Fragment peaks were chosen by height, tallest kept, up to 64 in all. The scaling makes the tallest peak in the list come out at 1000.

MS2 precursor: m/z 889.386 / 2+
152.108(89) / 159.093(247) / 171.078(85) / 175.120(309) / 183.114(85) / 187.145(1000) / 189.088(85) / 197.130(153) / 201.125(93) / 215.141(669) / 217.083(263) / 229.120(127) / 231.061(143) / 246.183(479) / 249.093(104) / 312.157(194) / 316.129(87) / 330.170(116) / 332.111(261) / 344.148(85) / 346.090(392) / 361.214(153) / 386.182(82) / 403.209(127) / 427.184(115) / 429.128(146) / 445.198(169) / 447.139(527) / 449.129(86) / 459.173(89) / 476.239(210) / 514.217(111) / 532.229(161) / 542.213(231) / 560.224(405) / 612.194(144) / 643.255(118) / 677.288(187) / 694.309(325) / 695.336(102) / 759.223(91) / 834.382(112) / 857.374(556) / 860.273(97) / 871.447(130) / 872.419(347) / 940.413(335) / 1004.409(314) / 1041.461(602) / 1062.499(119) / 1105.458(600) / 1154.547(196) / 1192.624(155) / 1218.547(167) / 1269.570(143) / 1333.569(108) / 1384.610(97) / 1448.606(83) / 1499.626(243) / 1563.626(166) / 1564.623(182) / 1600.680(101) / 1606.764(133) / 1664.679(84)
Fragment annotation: 159.09 -> immonium W | 187.15 -> a(2) | 189.09 -> internal TD-CO | 197.13 -> b(2)-H2O | 201.13 -> internal DL-CO | 215.14 -> b(2) | 217.08 -> internal TD | 229.12 -> internal DL | 231.06 -> internal DD | 246.18 -> y(2) | 249.09 -> internal TM[+15.9949] | 312.16 -> b(3)-H2O | 330.17 -> b(3) | 332.11 -> internal TDD | 344.15 -> internal DDL | 346.09 -> internal DDD | 361.21 -> y(3) | 427.18 -> b(4)-H2O | 445.20 -> b(4) | 447.14 -> internal TDDD | 459.17 -> internal DDDL | 476.24 -> y(4) | 532.23 -> a(5) | 542.21 -> b(5)-H2O | 560.22 -> b(5) | 612.19 -> internal YW[+31.9898]DD | 677.29 -> y(5)-NH3 | 694.31 -> y(5) | 857.37 -> y(6) | 940.41 -> y(7)-CH4SO | 1004.41 -> y(7) | 1041.46 -> y(8)-CH4SO | 1105.46 -> y(8) | 1154.55 -> y(9)-CH4SO | 1218.55 -> y(9) | 1269.57 -> y(10)-CH4SO | 1333.57 -> y(10) | 1384.61 -> y(11)-CH4SO | 1448.61 -> y(11) | 1499.63 -> y(12)-CH4SO | 1563.63 -> y(12) | 1564.62 -> y(12)+i | 1600.68 -> y(13)-CH4SO | 1664.68 -> y(13)
Assignment: ITDDDLTM[+15.9949]YW[+31.9898]DDVK [0.90]
Mods: oxidation on M8 and dioxidation on W10
Formula: C76H112N16O31S
Calculated monoisotopic mass: 1776.7400 Da
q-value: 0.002
Residues whose order the peaks leave open: V13-K14

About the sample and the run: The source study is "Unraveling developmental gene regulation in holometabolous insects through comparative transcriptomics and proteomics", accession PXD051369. The specimen is from Bombyx mori. Experimental condition: material: whole animal; time: egg, freshly laid (white); stage: egg. Digestion: trypsin. Fragmentation by HCD; spectra measured on Orbitrap Exploris 480.